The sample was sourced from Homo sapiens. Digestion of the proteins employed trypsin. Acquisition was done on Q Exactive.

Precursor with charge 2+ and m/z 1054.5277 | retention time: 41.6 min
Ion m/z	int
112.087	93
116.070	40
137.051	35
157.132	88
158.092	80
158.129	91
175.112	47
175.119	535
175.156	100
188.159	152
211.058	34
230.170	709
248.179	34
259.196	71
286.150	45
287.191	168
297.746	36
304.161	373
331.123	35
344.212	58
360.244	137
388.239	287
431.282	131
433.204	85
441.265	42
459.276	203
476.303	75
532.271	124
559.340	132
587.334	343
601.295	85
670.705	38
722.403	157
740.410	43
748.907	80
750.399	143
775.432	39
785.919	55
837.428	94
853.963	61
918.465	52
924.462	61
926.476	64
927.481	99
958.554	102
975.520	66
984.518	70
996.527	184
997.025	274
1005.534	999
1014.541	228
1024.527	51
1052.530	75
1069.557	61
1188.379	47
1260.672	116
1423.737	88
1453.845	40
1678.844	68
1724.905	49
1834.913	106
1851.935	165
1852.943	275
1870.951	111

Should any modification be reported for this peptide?
Yes. Modification(s): a TMT 6/10/11-plex tag on the N-terminus, a TMT 6/10/11-plex tag on K9 and phosphorylation on S10.

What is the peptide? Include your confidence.
(tmt)-GTAQYSSQK(tmt)S(ph)VEER, probability 99%

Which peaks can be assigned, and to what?
1005.534 precursor-H3PO4++; 230.170 intact tag; 175.119 y(1); 304.161 y(2); 587.334 b(4); 388.239 b(2); 459.276 b(3); 287.191 b(1); 722.403 a(5); 750.399 b(5); 360.244 a(2); 559.340 a(4); 431.282 a(3); 532.271 y(4); 1260.672 y(9)-H3PO4; 958.554 y(6)-H3PO4; 837.428 b(6); 112.087 R-NH3 immonium; 1423.737 y(10)-H3PO4; 601.295 y(5)-H3PO4; 433.204 y(3); 158.092 y(1)-NH3; 259.196 a(1); 924.462 b(7); 853.963 b(12)-H3PO4++; 286.150 y(2)-H2O; 441.265 b(3)-H2O

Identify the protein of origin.
Plakophilin-2 (PKP2, Q99959), residues 126 to 139.

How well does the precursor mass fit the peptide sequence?
Since the calculated m/z is 1054.5249, the error works out to +2.6 ppm.

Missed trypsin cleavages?
1, located after K9.

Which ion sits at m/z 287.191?
At m/z 287.191: b(1), corresponding to the first residue (G), charge 1+.